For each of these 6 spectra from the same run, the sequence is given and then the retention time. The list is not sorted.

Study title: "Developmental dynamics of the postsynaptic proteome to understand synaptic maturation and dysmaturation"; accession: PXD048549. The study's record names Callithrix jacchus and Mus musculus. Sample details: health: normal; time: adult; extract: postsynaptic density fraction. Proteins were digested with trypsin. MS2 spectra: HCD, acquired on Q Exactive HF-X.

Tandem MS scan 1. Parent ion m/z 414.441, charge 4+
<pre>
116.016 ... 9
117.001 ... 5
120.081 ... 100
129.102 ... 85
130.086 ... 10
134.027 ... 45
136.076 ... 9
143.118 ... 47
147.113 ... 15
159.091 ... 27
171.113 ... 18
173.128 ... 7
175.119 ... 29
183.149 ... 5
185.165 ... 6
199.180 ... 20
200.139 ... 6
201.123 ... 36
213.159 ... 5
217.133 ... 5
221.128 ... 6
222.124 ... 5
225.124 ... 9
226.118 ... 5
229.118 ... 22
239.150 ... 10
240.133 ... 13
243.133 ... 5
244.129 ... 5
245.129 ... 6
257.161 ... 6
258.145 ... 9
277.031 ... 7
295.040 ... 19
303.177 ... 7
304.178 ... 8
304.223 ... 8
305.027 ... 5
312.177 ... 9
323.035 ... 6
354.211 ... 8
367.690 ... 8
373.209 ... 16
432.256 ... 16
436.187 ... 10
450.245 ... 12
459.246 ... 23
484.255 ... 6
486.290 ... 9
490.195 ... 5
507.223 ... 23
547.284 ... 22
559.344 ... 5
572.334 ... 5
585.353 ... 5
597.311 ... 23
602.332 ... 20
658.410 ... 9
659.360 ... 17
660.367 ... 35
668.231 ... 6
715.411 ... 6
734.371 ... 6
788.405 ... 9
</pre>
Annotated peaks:
120.08 → b2-18(2+)
175.12 → y1
239.15 → b2-18
240.13 → b2-17
257.16 → b2
303.18 → y2
354.21 → b3
367.69 → y5(2+)
450.25 → y3
484.26 → b4-17
597.31 → y4
734.37 → y5
Interpretation: KQPFC(+58.01)DGSHFFQR (confident)
Elution time: 179.4 minutes

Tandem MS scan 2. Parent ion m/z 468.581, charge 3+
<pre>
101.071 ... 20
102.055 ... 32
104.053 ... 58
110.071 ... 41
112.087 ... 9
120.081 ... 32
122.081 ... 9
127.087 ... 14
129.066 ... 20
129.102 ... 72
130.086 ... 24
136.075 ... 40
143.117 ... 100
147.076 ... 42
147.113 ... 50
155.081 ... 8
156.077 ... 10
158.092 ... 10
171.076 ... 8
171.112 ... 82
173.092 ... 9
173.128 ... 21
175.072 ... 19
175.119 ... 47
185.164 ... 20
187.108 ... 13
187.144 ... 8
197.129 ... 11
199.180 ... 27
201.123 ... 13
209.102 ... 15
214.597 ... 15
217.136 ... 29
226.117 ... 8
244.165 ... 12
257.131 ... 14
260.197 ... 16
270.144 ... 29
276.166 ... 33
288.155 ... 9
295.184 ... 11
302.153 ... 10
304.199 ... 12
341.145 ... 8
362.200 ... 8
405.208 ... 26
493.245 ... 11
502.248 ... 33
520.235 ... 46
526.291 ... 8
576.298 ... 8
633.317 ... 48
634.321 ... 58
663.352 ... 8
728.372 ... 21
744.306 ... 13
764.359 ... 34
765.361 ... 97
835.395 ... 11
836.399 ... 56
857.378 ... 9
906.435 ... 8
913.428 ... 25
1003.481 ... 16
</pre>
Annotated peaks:
101.07 → immonium Q
102.06 → immonium E
110.07 → immonium H
129.10 → y1-18
130.09 → y1-17
147.08 → a2
147.11 → y1
175.07 → b2
260.20 → y2
270.14 → b3-18
288.16 → b3
493.25 → y8-18(2+)
502.25 → y8(2+)
526.29 → y4
663.35 → y5
906.44 → y7
1003.48 → y8
Interpretation: SSIIPQDHHELK (confident)
Looks chimeric with: VAMIDETR (2+), giving b2 171.11, y1 175.12, y2 276.17, b3 302.15, y3 405.21, y4 520.24, y5 633.32, y6 764.36, y7 835.40
Elution time: 87.6 minutes

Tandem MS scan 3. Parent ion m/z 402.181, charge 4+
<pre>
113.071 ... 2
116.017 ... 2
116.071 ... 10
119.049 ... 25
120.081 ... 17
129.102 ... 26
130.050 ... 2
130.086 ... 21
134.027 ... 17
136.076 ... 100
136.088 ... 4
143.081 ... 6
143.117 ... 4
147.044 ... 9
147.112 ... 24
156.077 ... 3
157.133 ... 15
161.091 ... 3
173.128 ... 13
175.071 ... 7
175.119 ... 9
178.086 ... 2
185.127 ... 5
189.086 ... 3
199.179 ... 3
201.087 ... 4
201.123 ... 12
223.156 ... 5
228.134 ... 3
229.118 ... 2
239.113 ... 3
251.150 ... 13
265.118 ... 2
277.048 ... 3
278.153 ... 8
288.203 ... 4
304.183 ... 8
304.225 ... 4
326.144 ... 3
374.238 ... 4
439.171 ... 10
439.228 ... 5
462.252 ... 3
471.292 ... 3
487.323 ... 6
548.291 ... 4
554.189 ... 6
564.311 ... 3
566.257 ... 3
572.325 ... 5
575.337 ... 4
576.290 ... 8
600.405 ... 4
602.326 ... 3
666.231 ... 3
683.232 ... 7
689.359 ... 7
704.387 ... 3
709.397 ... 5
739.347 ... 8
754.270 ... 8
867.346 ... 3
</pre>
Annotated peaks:
129.10 → y1-18
130.09 → y1-17
136.08 → immonium Y
147.11 → y1
278.15 → y2
326.14 → internal STH
439.17 → y3
439.23 → internal STHL
554.19 → y4
683.23 → y5
739.35 → b6
754.27 → y6
867.35 → y7
Interpretation: YSTHLHLAEDC(+58.01)MK (confident)
Elution time: 157.4 minutes

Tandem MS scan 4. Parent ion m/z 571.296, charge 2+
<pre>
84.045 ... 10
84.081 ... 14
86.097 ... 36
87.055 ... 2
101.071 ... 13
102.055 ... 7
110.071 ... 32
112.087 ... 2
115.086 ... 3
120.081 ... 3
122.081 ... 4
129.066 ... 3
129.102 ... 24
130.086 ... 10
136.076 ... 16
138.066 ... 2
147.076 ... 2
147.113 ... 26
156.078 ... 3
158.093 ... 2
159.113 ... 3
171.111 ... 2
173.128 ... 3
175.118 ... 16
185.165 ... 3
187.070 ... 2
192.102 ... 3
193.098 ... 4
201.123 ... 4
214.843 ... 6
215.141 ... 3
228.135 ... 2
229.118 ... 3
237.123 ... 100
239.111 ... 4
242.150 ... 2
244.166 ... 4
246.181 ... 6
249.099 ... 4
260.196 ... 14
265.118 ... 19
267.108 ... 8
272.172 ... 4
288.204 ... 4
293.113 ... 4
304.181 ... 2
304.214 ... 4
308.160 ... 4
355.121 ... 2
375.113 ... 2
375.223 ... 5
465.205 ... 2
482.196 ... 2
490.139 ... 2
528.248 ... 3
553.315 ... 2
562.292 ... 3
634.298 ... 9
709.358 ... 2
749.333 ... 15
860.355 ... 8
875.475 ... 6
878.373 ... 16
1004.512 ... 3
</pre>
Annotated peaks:
84.05 → immonium E-18
84.08 → immonium K-17
86.10 → immonium L/I
101.07 → immonium Q
102.06 → immonium E
110.07 → immonium H
129.10 → y1-18
130.09 → y1-17
147.11 → y1
239.11 → a2
246.18 → y2
249.10 → b2-18
267.11 → b2
482.20 → b4
562.29 → prec-18(2+)
875.48 → y8
1004.51 → y9
Interpretation: HESQLDSVVK (confident)
Elution time: 52.6 minutes

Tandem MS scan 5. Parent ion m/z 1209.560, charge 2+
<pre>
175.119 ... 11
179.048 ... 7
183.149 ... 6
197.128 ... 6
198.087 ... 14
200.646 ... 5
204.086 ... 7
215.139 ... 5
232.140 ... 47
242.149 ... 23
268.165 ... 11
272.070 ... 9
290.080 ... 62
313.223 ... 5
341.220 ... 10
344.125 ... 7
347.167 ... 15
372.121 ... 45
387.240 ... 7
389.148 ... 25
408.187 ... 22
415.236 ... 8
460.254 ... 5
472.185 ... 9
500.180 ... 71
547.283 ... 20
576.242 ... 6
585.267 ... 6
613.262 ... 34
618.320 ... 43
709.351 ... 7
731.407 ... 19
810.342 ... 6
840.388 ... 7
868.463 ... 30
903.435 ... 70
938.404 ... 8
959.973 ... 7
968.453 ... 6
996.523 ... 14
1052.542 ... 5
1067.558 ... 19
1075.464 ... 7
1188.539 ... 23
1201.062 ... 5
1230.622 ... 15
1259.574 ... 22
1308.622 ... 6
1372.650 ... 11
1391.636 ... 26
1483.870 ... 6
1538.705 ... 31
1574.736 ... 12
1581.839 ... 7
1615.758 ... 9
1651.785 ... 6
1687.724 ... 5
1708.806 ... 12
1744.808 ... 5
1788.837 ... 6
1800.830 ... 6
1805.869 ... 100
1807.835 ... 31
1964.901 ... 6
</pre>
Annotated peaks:
175.12 → y1
232.14 → y2
242.15 → internal QL
268.17 → internal LPG
290.08 → internal C(+58.01)Q
344.13 → a3
347.17 → y3
372.12 → b3
389.15 → internal VC(+58.01)Q
415.24 → internal PGLF
460.25 → y4
472.19 → a4
500.18 → b4
547.28 → y5
585.27 → a5
613.26 → b5
618.32 → y6
731.41 → y7
868.46 → y8
903.44 → y16(2+)
959.97 → y17(2+)
996.52 → y9
1067.56 → y10
1230.62 → y11
1391.64 → y12
1538.71 → y13
1651.79 → y14
1687.72 → b14
1708.81 → y15
1788.84 → y16-17
1805.87 → y16
Interpretation: (-17.03)-QVC(+58.01)QLPGLFC(+58.01)YAQHIASIDGR (confident)
Elution time: 226.9 minutes

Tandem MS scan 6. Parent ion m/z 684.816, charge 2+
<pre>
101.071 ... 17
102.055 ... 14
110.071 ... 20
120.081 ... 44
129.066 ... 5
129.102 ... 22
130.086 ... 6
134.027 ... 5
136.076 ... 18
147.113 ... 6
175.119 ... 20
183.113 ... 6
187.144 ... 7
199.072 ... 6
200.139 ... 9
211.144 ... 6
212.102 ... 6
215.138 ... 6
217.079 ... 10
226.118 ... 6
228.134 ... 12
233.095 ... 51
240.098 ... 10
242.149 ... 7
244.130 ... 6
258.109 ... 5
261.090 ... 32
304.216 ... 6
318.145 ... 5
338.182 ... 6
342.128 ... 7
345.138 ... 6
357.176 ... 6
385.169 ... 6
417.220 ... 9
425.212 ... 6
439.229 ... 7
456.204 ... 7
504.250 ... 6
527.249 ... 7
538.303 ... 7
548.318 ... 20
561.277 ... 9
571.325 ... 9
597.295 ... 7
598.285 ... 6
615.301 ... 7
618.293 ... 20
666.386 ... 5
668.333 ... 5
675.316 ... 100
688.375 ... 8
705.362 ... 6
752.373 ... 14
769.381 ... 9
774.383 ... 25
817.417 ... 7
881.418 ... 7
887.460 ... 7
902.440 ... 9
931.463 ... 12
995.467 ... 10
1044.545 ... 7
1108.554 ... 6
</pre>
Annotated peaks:
102.06 → immonium E
134.03 → a1
136.08 → immonium Y
175.12 → y1
233.10 → a2
261.09 → b2
338.18 → y2
357.18 → internal LNE
548.32 → y4
688.38 → y6-64
752.37 → y6
817.42 → y7-64
881.42 → y7
931.46 → y8-64
995.47 → y8
1044.55 → y9-64
1108.55 → y9
Interpretation: C(+58.01)VLNEGM(+15.99)PIYR (confident)
Looks chimeric with: QTTAAAAATFSEQVGGGSGGAGR (3+), giving y5 417.22, y6 504.25, y7 561.28, y8 618.29, y9 675.32, y10 774.38, y11 902.44
Elution time: 179.4 minutes